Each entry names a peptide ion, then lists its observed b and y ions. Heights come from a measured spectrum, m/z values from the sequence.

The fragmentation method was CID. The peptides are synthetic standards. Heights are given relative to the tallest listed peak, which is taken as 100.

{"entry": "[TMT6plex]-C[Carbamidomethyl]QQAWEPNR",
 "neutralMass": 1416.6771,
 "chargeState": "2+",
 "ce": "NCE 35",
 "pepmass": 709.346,
 "mz": [351.1719, 386.2146, 390.2009, 515.2573, 518.2595, 646.3180, 717.3551, 772.3737, 900.4323, 903.4344, 1028.4908, 1032.4771, 1243.5728],
 "intensity": [1, 50, 9, 9, 10, 27, 18, 13, 8, 28, 11, 100, 10],
 "assignment": ["y5++", "y3", "b1", "y4", "b2", "b3", "b4", "y6", "y7", "b5", "y8", "b6", "b8"]}

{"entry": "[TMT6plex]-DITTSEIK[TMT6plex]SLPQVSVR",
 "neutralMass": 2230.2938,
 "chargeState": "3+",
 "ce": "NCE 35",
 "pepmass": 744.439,
 "mz": [274.1874, 294.6768, 343.2032, 345.1971, 361.2194, 399.7452, 443.2613, 458.2812, 460.2878, 559.3289, 588.3464, 621.8902, 660.3766, 673.9002, 678.4323, 685.3992, 717.4162, 747.4086, 773.9583, 786.4695, 798.4832, 836.9934, 876.4512, 885.5153, 886.5139, 887.5172, 936.0482, 944.0593, 979.5641, 989.5353, 1029.0984, 1242.7732, 1346.7932, 1355.8572, 1546.9093],
 "intensity": [2, 1, 4, 37, 4, 4, 2, 16, 5, 14, 4, 29, 25, 61, 100, 88, 96, 4, 76, 12, 20, 25, 33, 38, 64, 54, 21, 83, 21, 10, 34, 7, 1, 4, 5],
 "assignment": ["y2", "y5++", "y6++", "b1", "y3", "y7++", "y8++", "b2", "y4", "b3", "y5", "y9++", "b4", "b8++", "y10++", "y6", "b9++", "b5", "b10++", "y12++", "y7", "y13++", "b6", "y8", "b12++", "y14++", "b13++", "y15++", "b14++", "b7", "b15++", "y9", "b8", "y10", "b10"]}

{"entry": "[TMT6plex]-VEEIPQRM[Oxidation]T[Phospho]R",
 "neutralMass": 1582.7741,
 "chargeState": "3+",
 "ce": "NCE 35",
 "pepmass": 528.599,
 "mz": [175.1190, 329.2386, 394.1677, 442.6940, 458.2812, 499.2361, 541.3138, 563.7574, 587.3238, 614.8315, 628.2787, 659.2695, 700.4079, 705.3385, 884.3808],
 "intensity": [9, 2, 15, 26, 9, 78, 4, 3, 100, 5, 1, 2, 23, 7, 4],
 "assignment": ["y1", "b1", "y5++", "y6++", "b2", "y7++", "b7++", "y8++", "b3", "b8++", "y9++", "y4", "b4", "b9++", "y6"]}

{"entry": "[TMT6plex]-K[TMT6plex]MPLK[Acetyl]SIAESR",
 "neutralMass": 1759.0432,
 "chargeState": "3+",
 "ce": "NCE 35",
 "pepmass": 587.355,
 "mz": [175.1190, 262.1510, 294.2177, 359.7379, 391.1936, 408.2643, 462.2307, 464.8063, 473.2718, 521.7982, 549.8591, 575.3148, 593.3751, 649.9172, 662.3468, 685.4357, 718.4686, 749.9570, 793.4730, 815.5214, 832.4523, 928.6054, 945.5364, 1042.5891, 1098.7109, 1173.6296],
 "intensity": [2, 36, 11, 16, 2, 3, 5, 8, 3, 5, 36, 5, 22, 28, 13, 42, 6, 100, 5, 1, 12, 2, 5, 9, 1, 2],
 "assignment": ["y1", "y2", "b1++", "b2++", "y3", "b3++", "y4", "b4++", "y8++", "y9++", "b5++", "y5", "b6++", "b7++", "y6", "b8++", "b2", "b9++", "b10++", "b3", "y7", "b4", "y8", "y9", "b5", "y10"]}

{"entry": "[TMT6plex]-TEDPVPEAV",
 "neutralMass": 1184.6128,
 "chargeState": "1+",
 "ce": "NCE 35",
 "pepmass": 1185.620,
 "mz": [415.2187, 460.2605, 575.2874, 611.3399, 672.3402, 771.4086, 868.4614, 997.5040, 1068.5410],
 "intensity": [4, 9, 100, 3, 11, 78, 1, 28, 29],
 "assignment": ["y4", "b2", "b3", "y6", "b4", "b5", "b6", "b7", "b8"]}

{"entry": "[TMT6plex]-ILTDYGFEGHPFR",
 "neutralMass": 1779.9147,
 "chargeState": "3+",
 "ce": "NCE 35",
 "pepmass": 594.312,
 "mz": [175.1190, 278.6532, 307.1639, 322.1874, 343.2543, 371.6852, 419.2401, 445.2194, 456.3383, 473.7301, 555.2618, 556.2991, 557.3860, 613.3205, 663.2991, 672.4130, 681.8482, 719.8411, 730.3746, 742.3631, 803.9088, 835.4763, 889.4315, 892.4977, 946.4530, 1039.5662, 1109.5164, 1168.6088, 1225.6302],
 "intensity": [4, 8, 8, 3, 7, 6, 88, 18, 7, 13, 77, 35, 13, 70, 4, 100, 44, 4, 3, 44, 8, 15, 11, 56, 13, 11, 2, 9, 15],
 "assignment": ["y1", "y4++", "y5++", "y2", "b1", "y6++", "y3", "y7++", "b2", "y8++", "y9++", "y4", "b3", "y5", "y11++", "b4", "b10++", "y12++", "b11++", "y6", "b12++", "b5", "y7", "b6", "y8", "b7", "y9", "b8", "b9"]}

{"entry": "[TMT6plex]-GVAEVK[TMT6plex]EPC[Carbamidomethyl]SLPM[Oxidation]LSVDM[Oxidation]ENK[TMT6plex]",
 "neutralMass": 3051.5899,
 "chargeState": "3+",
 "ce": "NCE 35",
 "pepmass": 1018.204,
 "mz": [376.2757, 490.3187, 521.8367, 586.3398, 712.8517, 714.8997, 758.4157, 766.3967, 814.9578, 881.4236, 937.0018, 941.4515, 980.4920, 993.5438, 1037.0598, 1067.5240, 1086.5941, 1144.1075, 1171.7087, 1424.6963, 1628.9082],
 "intensity": [10, 10, 10, 50, 30, 10, 30, 30, 100, 20, 20, 10, 10, 20, 10, 20, 10, 50, 20, 40, 20],
 "assignment": ["y1", "y2", "b6++", "b4", "y10++", "b9++", "b10++", "y4", "b11++", "y5", "b13++", "y14++", "y6", "b14++", "b15++", "y7", "b16++", "b17++", "b7", "y10", "b11"]}

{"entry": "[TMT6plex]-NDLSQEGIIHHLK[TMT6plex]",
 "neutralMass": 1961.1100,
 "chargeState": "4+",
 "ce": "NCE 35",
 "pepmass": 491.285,
 "mz": [313.7130, 344.2131, 349.5606, 376.2757, 382.2425, 392.5748, 435.2610, 438.7845, 459.2401, 464.2717, 501.9663, 523.8372, 529.6212, 540.3087, 572.3242, 588.3585, 626.4187, 652.3878, 659.3562, 668.8566, 695.9039, 737.3860, 787.4147, 973.4788],
 "intensity": [6, 1, 5, 12, 7, 3, 9, 14, 45, 34, 3, 73, 3, 1, 52, 100, 4, 30, 28, 6, 24, 2, 10, 3],
 "assignment": ["y3++", "b1", "y7+++", "y1", "y4++", "y8+++", "y9+++", "y5++", "b2", "y10+++", "y11+++", "y7++", "b12+++", "y12+++", "b3", "y8++", "y3", "y9++", "b4", "b10++", "y10++", "b11++", "b5", "b7"]}

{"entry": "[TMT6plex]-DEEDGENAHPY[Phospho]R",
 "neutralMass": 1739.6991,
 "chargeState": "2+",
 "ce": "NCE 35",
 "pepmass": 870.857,
 "mz": [345.1971, 418.1486, 419.1738, 474.2397, 483.6951, 512.2058, 515.2014, 569.7193, 603.2823, 613.7598, 652.2603, 662.2862, 698.7619, 718.3093, 723.2974, 775.3307, 783.8010, 837.3403, 904.3734, 966.3829, 1018.4163, 1023.4044, 1089.4534, 1138.4313, 1226.5123, 1267.4739, 1323.5651, 1396.5165, 1566.5947],
 "intensity": [25, 3, 2, 9, 2, 5, 70, 7, 10, 8, 13, 8, 4, 100, 14, 17, 16, 54, 18, 3, 7, 67, 13, 6, 82, 6, 2, 3, 6],
 "assignment": ["b1", "y2", "y6++", "b2", "y7++", "y8++", "y3", "y9++", "b3", "b9++", "y4", "b10++", "y11++", "b4", "y5", "b5", "b11++", "y6", "b6", "y7", "b7", "y8", "b8", "y9", "b9", "y10", "b10", "y11", "b11"]}

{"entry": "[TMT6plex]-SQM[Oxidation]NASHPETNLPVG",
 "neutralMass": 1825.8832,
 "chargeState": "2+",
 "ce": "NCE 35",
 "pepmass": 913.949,
 "mz": [272.1605, 385.2445, 445.2608, 499.2875, 501.2372, 592.2962, 600.3351, 614.2849, 664.8088, 691.8221, 706.3391, 721.8302, 729.3777, 755.8514, 777.3763, 778.3723, 826.4305, 864.4083, 876.4329, 963.4894, 1001.4672, 1050.5215, 1227.5625, 1442.6532, 1555.7372],
 "intensity": [2, 1, 1, 1, 2, 1, 3, 7, 4, 2, 2, 41, 2, 4, 6, 100, 21, 7, 31, 2, 30, 1, 4, 1, 4],
 "assignment": ["y3", "y4", "b2", "y5", "b7++", "b3", "y6", "b9++", "b10++", "y13++", "b4", "b11++", "y7", "y14++", "b5", "b12++", "y8", "b6", "b14++", "y9", "b7", "y10", "b9", "b11", "b12"]}

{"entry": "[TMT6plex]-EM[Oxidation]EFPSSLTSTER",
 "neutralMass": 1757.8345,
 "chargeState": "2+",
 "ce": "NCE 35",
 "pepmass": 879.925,
 "mz": [359.2128, 635.2908, 782.3592, 977.4898, 1124.5582, 1400.6362, 1584.7301],
 "intensity": [20, 40, 60, 100, 80, 20, 20],
 "assignment": ["b1", "b3", "b4", "y9", "y10", "y12", "b12"]}